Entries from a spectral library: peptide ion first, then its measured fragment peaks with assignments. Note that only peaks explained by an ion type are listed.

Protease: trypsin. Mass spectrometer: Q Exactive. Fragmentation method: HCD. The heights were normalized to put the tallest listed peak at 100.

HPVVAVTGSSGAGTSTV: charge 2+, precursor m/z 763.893
487.757   100 "b11-18(2+)"
219.133   86 "y2"
1063.546   83 "b12"
603.363   82 "b6"
235.120   63 "b2"
1221.623   58 "b14"
532.280   52 "b12(2+)"
1120.575   50 "b13"
602.309   45 "b14-18(2+)"
992.513   45 "b11"
560.790   44 "b13(2+)"
704.415   38 "b7"
201.123   35 "y2-18"
110.072   34 "Imm-H"
Certainty: almost certain, 99%